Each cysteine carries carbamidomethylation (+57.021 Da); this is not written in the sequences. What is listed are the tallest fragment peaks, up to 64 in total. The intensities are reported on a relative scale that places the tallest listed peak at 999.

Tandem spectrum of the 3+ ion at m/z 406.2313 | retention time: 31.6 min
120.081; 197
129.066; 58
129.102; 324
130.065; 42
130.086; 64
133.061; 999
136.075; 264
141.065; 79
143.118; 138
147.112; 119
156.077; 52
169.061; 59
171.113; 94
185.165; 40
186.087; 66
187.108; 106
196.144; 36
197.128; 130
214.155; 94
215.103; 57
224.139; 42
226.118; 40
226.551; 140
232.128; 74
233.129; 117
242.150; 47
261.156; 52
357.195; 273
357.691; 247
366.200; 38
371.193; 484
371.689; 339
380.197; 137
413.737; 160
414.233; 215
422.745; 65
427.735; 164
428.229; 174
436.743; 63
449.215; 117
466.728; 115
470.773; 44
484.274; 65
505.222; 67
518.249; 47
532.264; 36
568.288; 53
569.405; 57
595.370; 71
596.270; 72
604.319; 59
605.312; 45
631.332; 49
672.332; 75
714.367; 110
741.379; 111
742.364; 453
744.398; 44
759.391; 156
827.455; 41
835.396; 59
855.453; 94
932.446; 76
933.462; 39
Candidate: QLVSHGHILVN, probability 99%
Mods: none
Molecular formula: C54H89N17O15
Monoisotopic mass: 1215.6724 Da
Mass error: -0.3 ppm
Share of listed intensity explained: 47%
Bonds covered: 5 of 10
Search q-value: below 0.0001
From protein: Small ribosomal subunit protein uS4 (rpsD, H9UD70)
Taxon: Fervidobacterium pennivorans
Neutral mass: 1215.672 Da
Order not shown by the fragments: Q1-L2, V3-H7
Identified fragments:
133.06 → y1
187.11 → internal VS
214.16 → a2
215.10 → y2-NH3
224.14 → b2-H2O
232.13 → y2
242.15 → b2
371.19 → b7-H2O 2+
371.69 → b7-NH3 2+
380.20 → b7 2+
427.74 → b8-H2O 2+
428.23 → b8-NH3 2+
436.74 → b8 2+
484.27 → b9-H2O 2+
604.32 → b6-H2O
605.31 → b6-NH3
741.38 → b7-H2O
742.36 → b7-NH3
759.39 → b7
855.45 → b8-NH3

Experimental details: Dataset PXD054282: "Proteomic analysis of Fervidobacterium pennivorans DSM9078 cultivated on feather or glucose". The sample was prepared from Fervidobacterium pennivorans DSM 9078. Enzyme used for proteolysis: trypsin. Mass spectrometer: Orbitrap Exploris 480.